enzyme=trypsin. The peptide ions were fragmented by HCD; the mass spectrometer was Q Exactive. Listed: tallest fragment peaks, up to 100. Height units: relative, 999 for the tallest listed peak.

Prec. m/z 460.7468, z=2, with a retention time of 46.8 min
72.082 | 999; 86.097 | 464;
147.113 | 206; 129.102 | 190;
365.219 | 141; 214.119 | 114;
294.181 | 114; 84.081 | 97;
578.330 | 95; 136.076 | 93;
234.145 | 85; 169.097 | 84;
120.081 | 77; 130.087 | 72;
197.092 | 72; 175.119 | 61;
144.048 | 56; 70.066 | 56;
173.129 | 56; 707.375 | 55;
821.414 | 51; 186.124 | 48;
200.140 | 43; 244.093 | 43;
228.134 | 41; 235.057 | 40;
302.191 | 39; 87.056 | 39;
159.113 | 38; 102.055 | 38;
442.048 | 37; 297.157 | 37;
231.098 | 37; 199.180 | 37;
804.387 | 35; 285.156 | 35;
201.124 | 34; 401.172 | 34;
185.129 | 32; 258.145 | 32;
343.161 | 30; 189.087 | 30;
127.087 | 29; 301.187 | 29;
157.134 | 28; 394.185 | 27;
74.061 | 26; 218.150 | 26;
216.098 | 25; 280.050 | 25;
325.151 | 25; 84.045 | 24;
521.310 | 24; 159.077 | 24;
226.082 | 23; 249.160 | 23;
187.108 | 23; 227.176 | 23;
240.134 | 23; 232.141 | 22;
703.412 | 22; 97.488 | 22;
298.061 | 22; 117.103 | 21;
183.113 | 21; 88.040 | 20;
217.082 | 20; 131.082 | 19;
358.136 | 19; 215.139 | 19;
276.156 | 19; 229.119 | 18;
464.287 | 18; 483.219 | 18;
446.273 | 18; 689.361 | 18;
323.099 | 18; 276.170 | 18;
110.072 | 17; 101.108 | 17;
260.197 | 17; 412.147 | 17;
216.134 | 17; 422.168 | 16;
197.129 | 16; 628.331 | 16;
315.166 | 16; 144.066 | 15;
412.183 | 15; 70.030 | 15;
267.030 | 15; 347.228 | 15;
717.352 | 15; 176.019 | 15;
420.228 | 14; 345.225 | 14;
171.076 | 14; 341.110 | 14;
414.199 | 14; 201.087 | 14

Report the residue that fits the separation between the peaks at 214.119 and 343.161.
Measured gap 129.042 versus residue mass 129.043: a match to glutamate (E).

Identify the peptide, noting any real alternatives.
* VNEGGVAFK (confidence 99%)

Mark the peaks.
y1 147.11; y2 294.18; y3 365.22; y4 464.29; y5 521.31; y6 578.33; y7 707.38; y8 821.41; b2 214.12; b3 343.16; y1-H2O 129.10; y1-NH3 130.09; y2-H2O 276.17; y4-H2O 446.27; y7-H2O 689.36; y8-NH3 804.39; b2-NH3 197.09; b3-H2O 325.15; a2 186.12; a3 315.17; int. NE-CO 216.10; int. NE-H2O 226.08; int. GVA 228.13; int. NE 244.09; int. GGVA 285.16; int. NEGG 358.14; V immonium 72.08; E-H2O immonium 84.05; K-NH3 immonium 84.08; N immonium 87.06; K immonium 101.11; E immonium 102.06; F immonium 120.08

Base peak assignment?
m/z 72.082 is due to V immonium, that is, the immonium ion of valine.

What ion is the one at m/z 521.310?
Peak at m/z 521.310, assigned y5: the last 5 residues (GVAFK), charge 1+.

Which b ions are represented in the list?
b2 and b3.